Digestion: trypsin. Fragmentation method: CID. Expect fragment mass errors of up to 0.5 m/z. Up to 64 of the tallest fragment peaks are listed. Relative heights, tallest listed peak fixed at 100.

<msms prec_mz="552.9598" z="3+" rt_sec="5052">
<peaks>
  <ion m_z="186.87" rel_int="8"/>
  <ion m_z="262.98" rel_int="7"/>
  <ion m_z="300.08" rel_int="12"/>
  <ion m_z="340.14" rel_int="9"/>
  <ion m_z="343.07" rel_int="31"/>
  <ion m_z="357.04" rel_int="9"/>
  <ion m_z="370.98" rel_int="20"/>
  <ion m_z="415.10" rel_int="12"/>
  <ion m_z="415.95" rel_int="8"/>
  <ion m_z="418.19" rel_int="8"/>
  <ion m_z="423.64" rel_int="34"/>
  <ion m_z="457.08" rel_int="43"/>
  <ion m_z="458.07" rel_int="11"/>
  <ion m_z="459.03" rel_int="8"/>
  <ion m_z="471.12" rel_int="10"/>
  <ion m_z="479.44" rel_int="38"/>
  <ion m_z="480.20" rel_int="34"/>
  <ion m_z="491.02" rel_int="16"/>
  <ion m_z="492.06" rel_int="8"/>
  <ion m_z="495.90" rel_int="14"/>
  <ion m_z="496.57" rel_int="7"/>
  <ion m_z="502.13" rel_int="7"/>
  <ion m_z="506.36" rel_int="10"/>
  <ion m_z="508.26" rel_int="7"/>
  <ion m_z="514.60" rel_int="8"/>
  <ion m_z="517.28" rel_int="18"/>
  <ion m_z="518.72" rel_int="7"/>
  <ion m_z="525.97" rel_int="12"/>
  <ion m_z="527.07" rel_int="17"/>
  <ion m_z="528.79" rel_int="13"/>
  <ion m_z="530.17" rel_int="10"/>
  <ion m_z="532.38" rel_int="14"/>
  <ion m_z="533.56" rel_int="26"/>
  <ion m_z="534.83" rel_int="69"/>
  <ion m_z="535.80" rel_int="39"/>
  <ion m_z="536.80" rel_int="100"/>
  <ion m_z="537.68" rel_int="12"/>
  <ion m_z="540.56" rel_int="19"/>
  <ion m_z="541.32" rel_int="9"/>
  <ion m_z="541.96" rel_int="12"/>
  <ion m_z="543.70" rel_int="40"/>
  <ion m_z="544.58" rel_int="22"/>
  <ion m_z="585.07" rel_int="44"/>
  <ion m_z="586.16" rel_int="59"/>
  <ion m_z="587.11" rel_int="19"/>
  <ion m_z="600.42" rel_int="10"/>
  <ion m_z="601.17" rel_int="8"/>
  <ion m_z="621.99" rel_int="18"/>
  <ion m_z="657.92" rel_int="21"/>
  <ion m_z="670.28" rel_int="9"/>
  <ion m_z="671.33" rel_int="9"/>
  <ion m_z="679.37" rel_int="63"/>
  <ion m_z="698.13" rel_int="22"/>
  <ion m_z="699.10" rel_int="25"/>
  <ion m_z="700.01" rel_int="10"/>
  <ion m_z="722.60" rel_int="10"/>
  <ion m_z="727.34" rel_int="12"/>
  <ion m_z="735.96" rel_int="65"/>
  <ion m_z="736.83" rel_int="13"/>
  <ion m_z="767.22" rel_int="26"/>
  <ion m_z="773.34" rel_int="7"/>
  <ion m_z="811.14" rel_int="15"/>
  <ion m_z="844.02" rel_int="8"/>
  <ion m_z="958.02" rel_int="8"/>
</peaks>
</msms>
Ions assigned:
343.07: y3 +PAR
457.08: y4 +N
586.16: y5 +E
699.10: y6 +I
423.64: y7²⁺ +M[+15.9949]
536.80: y9²⁺ +LL
621.99: y11²⁺ +AV
679.37: y12²⁺ +D
735.96: y13²⁺ +I
186.87: b2 +DA
300.08: b3 +I
415.10: b4 +D
585.07: b6 +AV
698.13: b7 +L
479.44: b9²⁺ +LM[+15.9949]
657.92: b12²⁺ +IEN
527.07: b10-H2O²⁺
587.11: y5 M+1
700.01: y6 M+1
Best hit: DAIDAVLLM[+15.9949]IENPAR
Match confidence: favoured, 80%
Next best: DAVEAVLLM[+15.9949]IENPAR, outside chance, 20%
Neutral mass: 1655.858 Da